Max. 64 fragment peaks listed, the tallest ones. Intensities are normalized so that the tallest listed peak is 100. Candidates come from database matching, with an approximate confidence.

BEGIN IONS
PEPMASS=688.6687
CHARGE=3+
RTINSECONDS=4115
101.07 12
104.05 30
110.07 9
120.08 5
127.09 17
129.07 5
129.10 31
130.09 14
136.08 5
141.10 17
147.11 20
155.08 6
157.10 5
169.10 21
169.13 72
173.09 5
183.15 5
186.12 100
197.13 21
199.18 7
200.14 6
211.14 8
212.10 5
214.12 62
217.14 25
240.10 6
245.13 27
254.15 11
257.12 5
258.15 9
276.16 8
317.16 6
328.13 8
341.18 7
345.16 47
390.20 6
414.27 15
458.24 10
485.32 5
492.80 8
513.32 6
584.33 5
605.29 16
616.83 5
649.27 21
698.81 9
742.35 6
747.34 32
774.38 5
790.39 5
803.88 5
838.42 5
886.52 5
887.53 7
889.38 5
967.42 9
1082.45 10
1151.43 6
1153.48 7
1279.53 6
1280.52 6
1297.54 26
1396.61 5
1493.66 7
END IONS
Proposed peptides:
#1 NVMLLPVGSADD(-h2o)GAHSQNEK [likely]
#2 NVMLLPVGSAD(-h2o)DGAHSQNEK [unlikely]
Protein match: Cytosolic non-specific dipeptidase (Cndp2, Q9D1A2) | Species: Mus musculus | Observed mass: 2062.984 Da
Assignments, taking the likeliest candidate: y1 147.11, y2 276.16, y3 390.20, y5 605.29, y6 742.35, y9 967.42, y10 1082.45, y11 1153.48, y13 1297.54, y13 2+ 649.27, y14 1396.61, y14 2+ 698.81, y15 1493.66, y15 2+ 747.34, y16 2+ 803.88, b2 214.12, b3 345.16, b4 458.24, y1-H2O 129.10, y1-NH3 130.09, y2-H2O 258.15, y13-H2O 1279.53, y13-NH3 1280.52, b3-NH3 328.13, a2 186.12, a3 317.16, int GA 129.07, int VG 157.10, int PV-CO 169.13, int LP-CO 183.15, int PV 197.13, int LP 211.14, int ML-CO 217.14, int ML 245.13, int PVG 254.15, int PVGS 341.18, immonium Q 101.07, immonium M 104.05, immonium H 110.07

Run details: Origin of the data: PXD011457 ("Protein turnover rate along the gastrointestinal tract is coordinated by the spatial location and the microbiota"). The sample analysed here came from Mus musculus. Recorded for this sample: fraction: SAX fraction pH 11. Proteins were digested with trypsin. Fragmentation by HCD.